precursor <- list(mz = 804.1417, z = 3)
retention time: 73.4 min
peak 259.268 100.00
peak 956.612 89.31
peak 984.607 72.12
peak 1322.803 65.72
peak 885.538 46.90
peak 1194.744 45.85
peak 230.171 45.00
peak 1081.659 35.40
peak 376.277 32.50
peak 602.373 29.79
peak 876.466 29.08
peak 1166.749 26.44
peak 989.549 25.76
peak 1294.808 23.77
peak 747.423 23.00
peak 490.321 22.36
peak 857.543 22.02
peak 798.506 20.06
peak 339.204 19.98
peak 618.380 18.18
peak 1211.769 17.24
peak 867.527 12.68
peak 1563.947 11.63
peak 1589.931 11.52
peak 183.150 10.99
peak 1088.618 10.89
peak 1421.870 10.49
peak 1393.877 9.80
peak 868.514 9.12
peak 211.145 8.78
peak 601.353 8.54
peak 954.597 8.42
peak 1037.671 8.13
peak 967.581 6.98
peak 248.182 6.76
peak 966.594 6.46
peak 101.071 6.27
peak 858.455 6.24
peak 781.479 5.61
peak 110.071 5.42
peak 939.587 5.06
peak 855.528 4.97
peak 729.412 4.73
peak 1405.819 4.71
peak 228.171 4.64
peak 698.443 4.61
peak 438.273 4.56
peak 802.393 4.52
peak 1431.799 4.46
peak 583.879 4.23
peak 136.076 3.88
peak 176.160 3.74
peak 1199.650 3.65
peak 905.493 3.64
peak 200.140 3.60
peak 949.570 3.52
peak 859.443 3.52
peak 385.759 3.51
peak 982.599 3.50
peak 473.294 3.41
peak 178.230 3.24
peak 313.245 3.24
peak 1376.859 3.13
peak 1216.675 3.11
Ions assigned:
376.277 → y(1) +K[+229.1629]
490.321 → y(2) +N
618.380 → y(3) +Q
747.423 → y(4) +E
876.466 → y(5) +E
989.549 → y(6) +L
1088.618 → y(7) +V
1216.675 → y(8) +Q
798.506 → b(5)
885.538 → b(6) +S
984.607 → b(7) +V
1081.659 → b(8) +P
1194.744 → b(9) +L
1322.803 → b(10) +Q
1421.870 → b(11) +V
473.294 → y(2)-NH3
601.353 → y(3)-NH3
729.412 → y(4)-H2O
858.455 → y(5)-H2O
859.443 → y(5)-NH3
1199.650 → y(8)-NH3
781.479 → b(5)-NH3
867.527 → b(6)-H2O
868.514 → b(6)-NH3
966.594 → b(7)-H2O
967.581 → b(7)-NH3
857.543 → a(6)
956.612 → a(7)
1166.749 → a(9)
1294.808 → a(10)
1393.877 → a(11)
183.150 → int(PL-CO)
211.145 → int(PL)
339.204 → int(PLQ)
438.273 → int(VPLQ)
101.071 → immonium Q
230.171 → cleaved tag
Best hit: [+229.1629]-RILGESVPLQVLEEQNK[+229.1629] (prob. 0.99)
Elemental formula: C101[13C]8H186N26[15N]2O32 | Calculated monoisotopic mass: 2409.3997 Da | Mass error: +1.5 ppm | Share of listed intensity explained: 75% | Backbone bonds with an ion: 12 of 16 | Observed mass: 2409.403 Da

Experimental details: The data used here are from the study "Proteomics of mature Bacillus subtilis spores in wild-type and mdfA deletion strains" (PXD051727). The material is from Bacillus subtilis PY79. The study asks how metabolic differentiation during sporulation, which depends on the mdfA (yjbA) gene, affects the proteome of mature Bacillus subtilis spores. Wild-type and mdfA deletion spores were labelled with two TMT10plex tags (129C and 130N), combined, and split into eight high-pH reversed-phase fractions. The peptides come from proteins digested with trypsin. Run on Orbitrap Fusion.